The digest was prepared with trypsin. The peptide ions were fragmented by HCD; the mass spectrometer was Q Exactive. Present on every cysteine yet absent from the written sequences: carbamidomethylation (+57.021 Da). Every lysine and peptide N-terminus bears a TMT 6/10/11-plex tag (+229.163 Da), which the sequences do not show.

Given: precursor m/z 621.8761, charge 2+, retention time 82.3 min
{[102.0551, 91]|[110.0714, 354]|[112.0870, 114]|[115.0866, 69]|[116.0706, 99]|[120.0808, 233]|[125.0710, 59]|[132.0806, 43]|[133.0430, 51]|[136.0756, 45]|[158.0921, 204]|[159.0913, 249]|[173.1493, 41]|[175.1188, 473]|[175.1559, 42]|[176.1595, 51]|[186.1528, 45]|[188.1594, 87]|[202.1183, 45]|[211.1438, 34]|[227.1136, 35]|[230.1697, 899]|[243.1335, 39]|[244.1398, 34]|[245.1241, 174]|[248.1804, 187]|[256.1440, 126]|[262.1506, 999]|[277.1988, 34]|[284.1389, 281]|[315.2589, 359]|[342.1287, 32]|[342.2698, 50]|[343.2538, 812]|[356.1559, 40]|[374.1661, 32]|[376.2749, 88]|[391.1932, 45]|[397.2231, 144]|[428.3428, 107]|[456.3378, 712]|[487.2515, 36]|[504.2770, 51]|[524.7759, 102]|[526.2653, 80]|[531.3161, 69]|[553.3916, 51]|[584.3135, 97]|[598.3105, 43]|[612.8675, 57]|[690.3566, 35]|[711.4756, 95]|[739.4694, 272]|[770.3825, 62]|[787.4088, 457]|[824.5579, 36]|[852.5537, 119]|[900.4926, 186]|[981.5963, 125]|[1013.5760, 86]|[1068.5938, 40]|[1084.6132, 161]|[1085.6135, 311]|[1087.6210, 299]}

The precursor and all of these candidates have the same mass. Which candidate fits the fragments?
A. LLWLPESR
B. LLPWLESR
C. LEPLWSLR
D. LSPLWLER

LLPWLESR (B).

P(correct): 0.99
Matched peaks:
| m/z | ion |
|---|---|
| 102.0551 | Imm-E |
| 112.0870 | Imm-R-NH3 |
| 158.0921 | y1-NH3 |
| 159.0913 | Imm-W |
| 175.1188 | y1 |
| 211.1438 | int LP |
| 230.1697 | cleaved tag |
| 243.1335 | int LE |
| 244.1398 | y2-H2O |
| 245.1241 | y2-NH3 |
| 256.1440 | int PW-CO |
| 262.1506 | y2 |
| 284.1389 | int PW |
| 315.2589 | a1 |
| 343.2538 | b1 |
| 374.1661 | y3-NH3 |
| 391.1932 | y3 |
| 397.2231 | int LPW |
| 428.3428 | a2 |
| 456.3378 | b2 |
| 487.2515 | y4-NH3 |
| 504.2770 | y4 |
| 526.2653 | int PWLE |
| 553.3916 | b3 |
| 612.8675 | prec-H2O++ |
| 690.3566 | y5 |
| 711.4756 | a4 |
| 739.4694 | b4 |
| 770.3825 | y6-NH3 |
| 787.4088 | y6 |
| 824.5579 | a5 |
| 852.5537 | b5 |
| 900.4926 | y7 |
| 981.5963 | b6 |